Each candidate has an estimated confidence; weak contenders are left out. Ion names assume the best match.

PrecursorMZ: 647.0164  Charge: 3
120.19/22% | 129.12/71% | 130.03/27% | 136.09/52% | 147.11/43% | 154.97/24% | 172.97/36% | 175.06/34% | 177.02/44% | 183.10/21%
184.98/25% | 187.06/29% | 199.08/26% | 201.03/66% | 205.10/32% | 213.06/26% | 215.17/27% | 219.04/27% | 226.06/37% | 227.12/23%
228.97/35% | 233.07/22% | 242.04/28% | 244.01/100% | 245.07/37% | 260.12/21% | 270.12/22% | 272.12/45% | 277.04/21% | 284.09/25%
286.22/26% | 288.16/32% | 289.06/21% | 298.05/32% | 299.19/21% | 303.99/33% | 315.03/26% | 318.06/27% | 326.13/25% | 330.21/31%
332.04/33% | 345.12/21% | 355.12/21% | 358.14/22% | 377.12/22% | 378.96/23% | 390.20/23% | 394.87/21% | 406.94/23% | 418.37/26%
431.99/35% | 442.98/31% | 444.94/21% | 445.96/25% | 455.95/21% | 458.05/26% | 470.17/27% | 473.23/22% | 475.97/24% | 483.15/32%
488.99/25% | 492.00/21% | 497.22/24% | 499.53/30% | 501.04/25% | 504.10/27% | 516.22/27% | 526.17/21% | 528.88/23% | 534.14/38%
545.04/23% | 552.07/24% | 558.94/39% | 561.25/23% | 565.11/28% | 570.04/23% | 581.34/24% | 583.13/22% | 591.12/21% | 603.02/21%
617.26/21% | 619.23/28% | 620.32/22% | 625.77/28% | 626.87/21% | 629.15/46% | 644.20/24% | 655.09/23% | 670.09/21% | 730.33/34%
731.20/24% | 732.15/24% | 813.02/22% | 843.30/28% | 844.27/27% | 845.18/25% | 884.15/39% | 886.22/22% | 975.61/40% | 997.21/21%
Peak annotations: -
Putative peptide: unknown
Observed mass: 1938.027 Da

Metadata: Origin (species): Homo sapiens. The sample: run type: fraction series; material: subcutaneous adipose tissue; fraction: gel slice 1. The proteins had been digested by trypsin. Instrument: Orbitrap Fusion Lumos. Low-resolution MS/MS; allow 0.5 m/z on fragment masses.